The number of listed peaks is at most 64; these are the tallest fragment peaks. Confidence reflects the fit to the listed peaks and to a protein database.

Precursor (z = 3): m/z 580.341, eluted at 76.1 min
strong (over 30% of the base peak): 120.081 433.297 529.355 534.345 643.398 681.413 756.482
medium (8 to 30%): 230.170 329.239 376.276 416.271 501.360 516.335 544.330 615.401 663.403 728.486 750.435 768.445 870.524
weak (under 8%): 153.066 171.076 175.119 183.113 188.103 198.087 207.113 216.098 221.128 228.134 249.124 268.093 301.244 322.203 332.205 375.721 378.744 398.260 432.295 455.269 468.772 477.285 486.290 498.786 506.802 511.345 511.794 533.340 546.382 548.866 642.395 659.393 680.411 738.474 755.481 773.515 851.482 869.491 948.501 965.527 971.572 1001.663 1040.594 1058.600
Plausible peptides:
1) [TMT6plex]-VSLNLNTSFTGK[TMT6plex]: firm
PTMs: a TMT 6/10/11-plex tag on the N-terminus and a TMT 6/10/11-plex tag on K12
Chemical formula: C72[13C]8H133N17[15N]2O23
Calculated monoisotopic mass: 1738.0031 Da
Explained intensity: 85%
Bonds covered: 11 of 11
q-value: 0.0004
Measured neutral mass: 1738.001 Da
Order not shown by the fragments: none
Peaks accounted for:
imm(F): 120.081
NT-CO internal: 188.103
NT-H2O internal: 198.087
NT internal: 216.098
FT-CO internal: 221.128
LN internal: 228.134
tag ion: 230.170
FT internal: 249.124
a1: 301.244
b1: 329.239
y4-H2O²⁺: 332.205
y5-H2O²⁺: 375.721
y1: 376.276
b2-H2O: 398.260
b2: 416.271
y2: 433.297
a3: 501.360
b3-H2O: 511.345
y3-H2O: 516.335
b3: 529.355
y3: 534.345
a4: 615.401
b4: 643.398
y4-H2O: 663.403
y4: 681.413
a5: 728.486
b5-H2O: 738.474
y5-H2O: 750.435
b5: 756.482
y5: 768.445
y6-H2O: 851.482
y6: 869.491
b6: 870.524
y7-H2O: 965.527
b7: 971.572
b8-H2O: 1040.594
b8: 1058.600

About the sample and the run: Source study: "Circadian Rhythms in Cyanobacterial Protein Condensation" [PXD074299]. The sample material stems from Synechococcus elongatus PCC 7942 = FACHB-805. Sample conditions: strain: PCC 7942; time: dusk; extract: soluble supernatant fraction. enzyme=trypsin. MS instrument: Orbitrap Fusion Lumos | fragmentation: HCD.